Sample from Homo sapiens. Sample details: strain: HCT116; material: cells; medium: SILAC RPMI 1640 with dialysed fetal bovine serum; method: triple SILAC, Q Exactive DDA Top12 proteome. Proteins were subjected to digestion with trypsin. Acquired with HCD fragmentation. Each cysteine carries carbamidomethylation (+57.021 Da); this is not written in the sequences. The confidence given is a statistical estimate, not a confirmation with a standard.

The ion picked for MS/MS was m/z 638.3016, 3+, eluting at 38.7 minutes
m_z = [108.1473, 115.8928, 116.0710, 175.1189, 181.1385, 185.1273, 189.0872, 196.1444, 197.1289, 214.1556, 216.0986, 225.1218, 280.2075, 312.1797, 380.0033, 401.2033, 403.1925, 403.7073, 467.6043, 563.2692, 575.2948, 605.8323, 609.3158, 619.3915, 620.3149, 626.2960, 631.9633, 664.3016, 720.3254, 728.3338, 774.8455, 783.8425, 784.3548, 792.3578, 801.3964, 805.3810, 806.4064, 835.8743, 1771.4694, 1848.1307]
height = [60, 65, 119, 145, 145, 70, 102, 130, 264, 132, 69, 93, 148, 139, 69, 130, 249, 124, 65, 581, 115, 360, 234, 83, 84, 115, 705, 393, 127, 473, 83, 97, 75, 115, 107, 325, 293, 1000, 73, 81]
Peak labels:
y1: 175.1189
a2: 214.1556
int(SQ): 216.0986
b2-NH3: 225.1218
y2: 312.1797
y9++: 563.2692
parent-H2O+++: 631.9633
y11++: 664.3016
y12++: 728.3338
y13-NH3++: 783.8425
y13++: 792.3578
y14++: 835.8743
Candidate peptides:
- QLSQQSDGDRDLQEHR with an M+1 precursor, probable
Modifications: none; Explained intensity: 50%; From protein: Exocyst complex component 8 (EXOC8, Q8IYI6); Precursor neutral mass: 1911.883 Da (M+1 peak); Residues whose order the peaks leave open: Q1-L2, S6-D7, G8-E14